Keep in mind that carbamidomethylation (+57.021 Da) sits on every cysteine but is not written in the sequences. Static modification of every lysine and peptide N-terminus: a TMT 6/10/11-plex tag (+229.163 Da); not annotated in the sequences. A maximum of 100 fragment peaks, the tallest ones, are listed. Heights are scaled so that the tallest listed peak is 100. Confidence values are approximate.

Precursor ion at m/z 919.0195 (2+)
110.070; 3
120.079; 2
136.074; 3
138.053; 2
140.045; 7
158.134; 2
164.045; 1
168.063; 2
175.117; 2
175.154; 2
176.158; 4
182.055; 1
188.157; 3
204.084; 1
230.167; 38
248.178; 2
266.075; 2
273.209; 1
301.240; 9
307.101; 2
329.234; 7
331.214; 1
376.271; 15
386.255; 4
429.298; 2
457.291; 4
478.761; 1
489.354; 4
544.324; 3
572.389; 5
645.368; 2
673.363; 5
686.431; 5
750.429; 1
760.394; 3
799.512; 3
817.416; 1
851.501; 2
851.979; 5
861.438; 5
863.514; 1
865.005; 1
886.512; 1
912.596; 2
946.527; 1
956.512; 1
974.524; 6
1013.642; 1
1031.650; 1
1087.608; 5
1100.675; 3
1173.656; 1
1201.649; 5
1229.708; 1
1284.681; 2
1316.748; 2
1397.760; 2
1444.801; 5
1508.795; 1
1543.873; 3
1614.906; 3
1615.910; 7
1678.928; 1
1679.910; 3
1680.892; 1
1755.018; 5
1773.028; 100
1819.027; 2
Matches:
- VGASESTLLNM(ox)LK | 99%
PTMs: oxidation on M11; Theoretical neutral mass: 1836.0432 Da; Error: -10.2 ppm; Intensity explained: 46%; Bonds covered: 12 of 12; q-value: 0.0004; Protein match: 60S acidic ribosomal protein P0 (NEMVEDRAFT_v1g237425, A7SQ36); Protein positions: 167-179; Species: Nematostella vectensis
Fragment matches: 376.271 = y(1) | 489.354 = y(2) | 750.429 = y(4) | 863.514 = y(5) | 1508.795 = y(12) | 329.234 = b(1) | 386.255 = b(2) | 457.291 = b(3) | 544.324 = b(4) | 673.363 = b(5) | 760.394 = b(6) | 861.438 = b(7) | 974.524 = b(8) | 1087.608 = b(9) | 1201.649 = b(10) | 572.389 = y(3)-CH4SO | 686.431 = y(4)-CH4SO | 799.512 = y(5)-CH4SO | 912.596 = y(6)-CH4SO | 1013.642 = y(7)-CH4SO | 1100.675 = y(8)-CH4SO | 1229.708 = y(9)-CH4SO | 1316.748 = y(10)-CH4SO | 1444.801 = y(12)-CH4SO | 956.512 = b(8)-H2O | 1284.681 = b(11)-CH4SO | 1397.760 = b(12)-CH4SO | 301.240 = a(1) | 429.298 = a(3) | 645.368 = a(5) | 946.527 = a(8) | 1173.656 = a(10) | 230.167 = whole tag

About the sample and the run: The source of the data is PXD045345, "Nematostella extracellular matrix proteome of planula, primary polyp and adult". organism=Nematostella vectensis. Recorded for this sample: material: decellularized mesoglea (extracellular matrix). The proteins underwent trypsin digestion. Instrument used: Q Exactive.